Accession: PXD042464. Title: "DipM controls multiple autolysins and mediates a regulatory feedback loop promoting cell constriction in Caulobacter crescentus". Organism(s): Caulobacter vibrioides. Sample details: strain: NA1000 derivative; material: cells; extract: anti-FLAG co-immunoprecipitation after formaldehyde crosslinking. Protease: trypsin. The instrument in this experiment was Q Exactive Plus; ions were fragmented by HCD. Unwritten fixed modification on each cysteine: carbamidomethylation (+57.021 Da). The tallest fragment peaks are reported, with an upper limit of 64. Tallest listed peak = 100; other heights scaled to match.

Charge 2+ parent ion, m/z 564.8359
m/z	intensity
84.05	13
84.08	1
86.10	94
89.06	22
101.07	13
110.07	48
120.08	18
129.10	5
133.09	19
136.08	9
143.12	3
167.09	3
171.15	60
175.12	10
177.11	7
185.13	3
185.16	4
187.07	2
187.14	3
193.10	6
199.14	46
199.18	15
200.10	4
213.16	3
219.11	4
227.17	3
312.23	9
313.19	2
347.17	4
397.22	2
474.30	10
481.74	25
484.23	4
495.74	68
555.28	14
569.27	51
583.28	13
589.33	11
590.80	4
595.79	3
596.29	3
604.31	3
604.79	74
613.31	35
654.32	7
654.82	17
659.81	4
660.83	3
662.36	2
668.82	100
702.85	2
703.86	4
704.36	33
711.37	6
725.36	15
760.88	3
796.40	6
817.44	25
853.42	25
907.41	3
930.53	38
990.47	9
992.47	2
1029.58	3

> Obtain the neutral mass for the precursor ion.
The neutral mass is 1127.657 Da, from (m/z − 1.00728) × 2.

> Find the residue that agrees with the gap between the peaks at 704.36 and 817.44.
Observed difference: 113.08. Matching residue: leucine or isoleucine (L/I). Residue mass: 113.08.

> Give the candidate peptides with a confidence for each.
VVLIDDSIVR [99%]

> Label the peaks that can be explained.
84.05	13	none
84.08	1	none
86.10	94	immonium L/I
89.06	22	none
101.07	13	none
110.07	48	none
120.08	18	none
129.10	5	none
133.09	19	none
136.08	9	none
143.12	3	none
167.09	3	none
171.15	60	a2
175.12	10	y1
177.11	7	none
185.13	3	none
185.16	4	none
187.07	2	none
187.14	3	none
193.10	6	none
199.14	46	b2
199.18	15	none
200.10	4	none
213.16	3	none
219.11	4	none
227.17	3	none
312.23	9	b3
313.19	2	none
347.17	4	none
397.22	2	none
474.30	10	y4
481.74	25	none
484.23	4	none
495.74	68	none
555.28	14	none
569.27	51	none
583.28	13	none
589.33	11	y5
590.80	4	none
595.79	3	none
596.29	3	none
604.31	3	none
604.79	74	none
613.31	35	none
654.32	7	none
654.82	17	none
659.81	4	none
660.83	3	none
662.36	2	none
668.82	100	none
702.85	2	none
703.86	4	none
704.36	33	y6
711.37	6	none
725.36	15	none
760.88	3	none
796.40	6	none
817.44	25	y7
853.42	25	none
907.41	3	none
930.53	38	y8
990.47	9	none
992.47	2	none
1029.58	3	none

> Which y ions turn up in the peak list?
y1, y4, y5, y6, y7 and y8.

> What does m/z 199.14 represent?
The peak at m/z 199.14 is b2: the first 2 residues (VV), charge 1+.

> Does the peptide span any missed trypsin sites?
No, none.